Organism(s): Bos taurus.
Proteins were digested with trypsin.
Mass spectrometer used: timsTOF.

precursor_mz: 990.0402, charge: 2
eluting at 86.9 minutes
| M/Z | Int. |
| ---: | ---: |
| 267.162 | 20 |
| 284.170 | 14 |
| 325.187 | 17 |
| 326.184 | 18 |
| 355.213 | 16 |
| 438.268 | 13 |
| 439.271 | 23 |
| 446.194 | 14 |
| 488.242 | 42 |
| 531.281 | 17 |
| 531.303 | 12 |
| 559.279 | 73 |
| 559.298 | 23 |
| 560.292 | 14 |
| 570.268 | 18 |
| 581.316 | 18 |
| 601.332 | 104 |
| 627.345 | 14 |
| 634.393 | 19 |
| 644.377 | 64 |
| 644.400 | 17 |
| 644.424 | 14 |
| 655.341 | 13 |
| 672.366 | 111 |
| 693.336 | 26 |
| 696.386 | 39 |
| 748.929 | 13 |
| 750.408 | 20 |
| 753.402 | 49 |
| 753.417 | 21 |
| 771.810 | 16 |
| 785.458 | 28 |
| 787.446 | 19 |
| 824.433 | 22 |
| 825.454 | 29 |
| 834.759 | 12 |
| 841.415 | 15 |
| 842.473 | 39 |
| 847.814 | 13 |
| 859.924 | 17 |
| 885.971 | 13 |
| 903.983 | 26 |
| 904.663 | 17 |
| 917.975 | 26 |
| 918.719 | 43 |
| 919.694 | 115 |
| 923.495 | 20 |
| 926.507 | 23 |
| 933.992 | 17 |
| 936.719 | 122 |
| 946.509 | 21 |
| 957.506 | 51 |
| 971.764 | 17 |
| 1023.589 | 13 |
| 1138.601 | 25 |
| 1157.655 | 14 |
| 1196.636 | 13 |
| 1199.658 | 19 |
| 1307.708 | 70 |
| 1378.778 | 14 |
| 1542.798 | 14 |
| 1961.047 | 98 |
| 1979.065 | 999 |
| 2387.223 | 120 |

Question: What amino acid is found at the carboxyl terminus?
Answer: K = lysine.

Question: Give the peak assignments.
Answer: 1979.065 = precursor, 672.366 = b6, 601.332 = b5, 1307.708 = y13, 644.377 = a6, 957.506 = b9, 753.402 = y7, 696.386 = y6, 842.473 = b8, 825.454 = b8-NH3, 785.458 = b7, 1138.601 = b11-NH3, 824.433 = y8, 325.187 = b3, 355.213 = y3, 284.170 = y2, 560.292 = y11-H2O++, 1378.778 = y14, 438.268 = b4, 655.341 = b6-NH3

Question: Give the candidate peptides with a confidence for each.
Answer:
1. IPNIYAIGDVVAGPMLAHK 0.99

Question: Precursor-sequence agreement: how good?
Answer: That is an error of -2.6 ppm, since the calculated m/z is 990.0428.

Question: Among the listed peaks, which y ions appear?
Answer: y2, y3, y6, y7, y8, y13 and y14.